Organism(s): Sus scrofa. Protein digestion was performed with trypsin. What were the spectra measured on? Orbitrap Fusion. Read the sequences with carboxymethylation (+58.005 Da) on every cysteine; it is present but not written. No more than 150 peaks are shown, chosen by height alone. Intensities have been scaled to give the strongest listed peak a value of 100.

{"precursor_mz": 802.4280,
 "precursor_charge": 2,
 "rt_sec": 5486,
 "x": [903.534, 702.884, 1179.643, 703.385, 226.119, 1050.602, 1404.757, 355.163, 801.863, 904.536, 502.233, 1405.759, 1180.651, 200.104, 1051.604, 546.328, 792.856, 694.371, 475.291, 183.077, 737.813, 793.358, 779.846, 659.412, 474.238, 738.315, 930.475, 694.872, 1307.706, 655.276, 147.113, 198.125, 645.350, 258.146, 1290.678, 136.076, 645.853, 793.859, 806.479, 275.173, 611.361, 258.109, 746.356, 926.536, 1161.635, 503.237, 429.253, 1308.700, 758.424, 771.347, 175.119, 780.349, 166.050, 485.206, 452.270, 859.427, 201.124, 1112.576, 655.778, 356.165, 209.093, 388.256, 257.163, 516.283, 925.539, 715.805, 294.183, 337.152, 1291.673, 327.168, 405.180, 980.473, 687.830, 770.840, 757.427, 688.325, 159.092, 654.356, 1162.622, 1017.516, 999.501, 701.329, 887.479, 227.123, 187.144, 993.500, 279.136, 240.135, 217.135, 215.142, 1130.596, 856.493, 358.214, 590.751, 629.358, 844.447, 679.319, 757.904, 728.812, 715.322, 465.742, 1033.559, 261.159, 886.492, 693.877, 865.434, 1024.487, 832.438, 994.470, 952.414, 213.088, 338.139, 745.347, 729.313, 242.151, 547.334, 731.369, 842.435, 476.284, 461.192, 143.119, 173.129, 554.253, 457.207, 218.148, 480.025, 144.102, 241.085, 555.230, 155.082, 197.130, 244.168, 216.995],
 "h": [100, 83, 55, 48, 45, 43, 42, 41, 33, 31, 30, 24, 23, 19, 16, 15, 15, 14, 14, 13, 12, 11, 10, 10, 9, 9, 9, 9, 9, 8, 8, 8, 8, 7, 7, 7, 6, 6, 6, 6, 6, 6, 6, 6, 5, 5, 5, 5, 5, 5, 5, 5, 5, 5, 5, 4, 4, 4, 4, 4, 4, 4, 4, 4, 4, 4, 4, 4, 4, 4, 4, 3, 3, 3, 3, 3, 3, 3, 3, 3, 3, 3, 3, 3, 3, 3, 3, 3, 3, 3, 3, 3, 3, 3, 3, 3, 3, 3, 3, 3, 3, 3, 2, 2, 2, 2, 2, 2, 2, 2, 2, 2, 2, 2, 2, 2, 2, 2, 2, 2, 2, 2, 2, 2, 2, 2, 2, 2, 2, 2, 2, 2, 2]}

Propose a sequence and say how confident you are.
{"AQPQEFPFLASIQK": "99%"}

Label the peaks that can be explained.
147.113 y1, 173.129 internal SI-28, 183.077 b2-17, 198.125 internal QP-28, 200.104 b2, 201.124 internal SI, 226.119 internal QP, 227.123 internal QP isotope, 242.151 internal IQ, 257.163 y2-18, 258.109 internal QE, 258.146 y2-17, 261.159 internal FL, 275.173 y2, 337.152 internal PQE-18, 355.163 internal PQE, 356.165 internal PQE isotope, 358.214 internal PFL, 388.256 y3, 405.180 internal QEF, 429.253 internal PFLA, 452.270 y8(2+), 475.291 y4, 502.233 internal PQEF, 503.237 internal PQEF isotope, 516.283 internal PFLAS, 546.328 y5, 547.334 y5 isotope, 645.350 y11-18(2+), 645.853 y11-18(2+) isotope, 654.356 y11(2+), 659.412 y6, 693.877 y12-18(2+), 694.371 y12-17(2+), 694.872 y12-17(2+) isotope, 701.329 b6, 702.884 y12(2+), 703.385 y12(2+) isotope, 746.356 internal PQEFPF, 757.904 y13-18(2+), 806.479 y7, 903.534 y8, 904.536 y8 isotope, 1050.602 y9, 1051.604 y9 isotope, 1161.635 y10-18, 1162.622 y10-17, 1179.643 y10, 1180.651 y10 isotope, 1290.678 y11-17, 1291.673 y11-17 isotope, 1307.706 y11, 1308.700 y11 isotope, 1404.757 y12, 1405.759 y12 isotope

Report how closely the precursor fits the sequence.
That is an error of +0.5 ppm, since the calculated m/z is 802.4276.